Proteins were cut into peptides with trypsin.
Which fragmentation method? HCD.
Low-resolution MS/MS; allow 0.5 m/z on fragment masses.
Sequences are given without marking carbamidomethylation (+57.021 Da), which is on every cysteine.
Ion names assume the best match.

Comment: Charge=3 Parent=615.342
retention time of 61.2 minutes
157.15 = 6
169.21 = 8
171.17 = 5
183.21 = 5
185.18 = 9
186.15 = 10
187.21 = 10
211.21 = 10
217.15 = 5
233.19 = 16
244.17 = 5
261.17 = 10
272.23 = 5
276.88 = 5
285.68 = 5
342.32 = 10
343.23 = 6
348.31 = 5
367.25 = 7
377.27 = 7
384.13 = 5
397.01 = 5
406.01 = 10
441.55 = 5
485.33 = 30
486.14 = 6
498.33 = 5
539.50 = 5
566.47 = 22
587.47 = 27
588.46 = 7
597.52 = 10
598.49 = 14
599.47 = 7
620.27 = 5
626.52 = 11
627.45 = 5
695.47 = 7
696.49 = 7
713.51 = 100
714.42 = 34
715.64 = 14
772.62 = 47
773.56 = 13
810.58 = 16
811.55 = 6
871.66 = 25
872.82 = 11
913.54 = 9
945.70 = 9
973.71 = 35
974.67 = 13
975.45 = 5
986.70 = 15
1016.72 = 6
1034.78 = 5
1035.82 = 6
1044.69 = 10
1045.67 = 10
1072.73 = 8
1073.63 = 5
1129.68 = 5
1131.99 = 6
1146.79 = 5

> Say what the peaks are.
- 342.32: a3
- 377.27: y3
- 406.01: b7++
- 485.33: b4
- 486.14: b4 M+1
- 566.47: y10++
- 587.47: y5
- 588.46: y5 M+1
- 598.49: b5
- 599.47: b5 M+1
- 695.47: b6-H2O
- 713.51: b6
- 714.42: b6 M+1
- 715.64: y6
- 772.62: y7
- 773.56: y7 M+1
- 810.58: b7
- 811.55: b7 M+1
- 871.66: y8
- 872.82: y8 M+1
- 973.71: b8
- 974.67: b8 M+1
- 1034.78: y9
- 1072.73: b9
- 1073.63: b9 M+1
- 1129.68: b10

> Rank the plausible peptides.
RVNDLDPYVGKPLMVK
Estimated confidence: secure

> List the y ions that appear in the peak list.
y3, y5, y6, y7, y8, y9 and y10.